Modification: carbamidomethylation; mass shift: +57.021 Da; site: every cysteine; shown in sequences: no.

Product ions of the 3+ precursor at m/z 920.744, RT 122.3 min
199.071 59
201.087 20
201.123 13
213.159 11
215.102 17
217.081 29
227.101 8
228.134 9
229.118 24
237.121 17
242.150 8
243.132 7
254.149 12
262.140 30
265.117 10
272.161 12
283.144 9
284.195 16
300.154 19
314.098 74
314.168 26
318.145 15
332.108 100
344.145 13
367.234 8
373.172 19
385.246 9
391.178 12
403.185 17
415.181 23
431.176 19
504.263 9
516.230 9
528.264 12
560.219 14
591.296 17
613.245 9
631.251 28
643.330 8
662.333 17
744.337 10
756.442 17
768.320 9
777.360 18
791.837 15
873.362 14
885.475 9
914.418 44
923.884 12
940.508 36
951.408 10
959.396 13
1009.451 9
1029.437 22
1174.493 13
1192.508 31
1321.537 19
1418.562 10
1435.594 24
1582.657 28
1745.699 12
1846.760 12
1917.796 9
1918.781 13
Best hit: DTDVEALVATYFNEYDHDASLEDK
Chance of being right: 0.99
Could also be: nothing close
Theoretical neutral mass: 2759.2086 Da
Intensity explained: 82%
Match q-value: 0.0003
Precursor neutral mass: 2759.210 Da
Order not fixed by the main ion series: D1-T2, D23-K24
Ions assigned:
199.071 59 b_2-H2O
201.087 20 internal-EA
201.123 13 internal-SL
213.159 11 internal-LV
215.102 17 internal-DV
217.081 29 b_2
227.101 8 ?
228.134 9 ?
229.118 24 internal-VE
237.121 17 internal-TY-CO
242.150 8 ?
243.132 7 internal-LE
254.149 12 internal-VAT-H2O
262.140 30 y_2
265.117 10 internal-TY
272.161 12 internal-VAT
283.144 9 ?
284.195 16 internal-ALV
300.154 19 internal-VEA
314.098 74 b_3-H2O
314.168 26 internal-EAL
318.145 15 ?
332.108 100 b_3
344.145 13 internal-DVE
367.234 8 ?
373.172 19 y_3-H2O
385.246 9 ?
391.178 12 y_3
403.185 17 ?
415.181 23 internal-DVEA
431.176 19 b_4
504.263 9 y_4
516.230 9 ?
528.264 12 ?
560.219 14 b_5
591.296 17 y_5
613.245 9 b_6-H2O
631.251 28 b_6
643.330 8 ?
662.333 17 y_6
744.337 10 b_7
756.442 17 ?
768.320 9 ?
777.360 18 y_7
791.837 15 y_13^2+
873.362 14 y_14^2+
885.475 9 ?
914.418 44 y_8
923.884 12 y_15^2+
940.508 36 ?
951.408 10 ?
959.396 13 y_16^2+
1009.451 9 ?
1029.437 22 y_9
1174.493 13 y_10-H2O
1192.508 31 y_10
1321.537 19 y_11
1418.562 10 y_12-NH3
1435.594 24 y_12
1582.657 28 y_13
1745.699 12 y_14
1846.760 12 y_15
1917.796 9 y_16
1918.781 13 ?

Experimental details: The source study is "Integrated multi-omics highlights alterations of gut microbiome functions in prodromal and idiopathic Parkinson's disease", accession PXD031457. Fecal proteins reduced (DTT), alkylated (iodoacetamide), SP3 bead clean-up, trypsin digestion, two peptide elution fractions; nanoLC on Acclaim PepMap C18 coupled via TriVersa NanoMate to Q Exactive HF, full MS 350-1550 m/z at 120,000 resolution, label-free. Experimental condition: organism: human gut metagenome; material: feces. Enzymatic digestion was performed using trypsin. MS instrument: Q Exactive HF.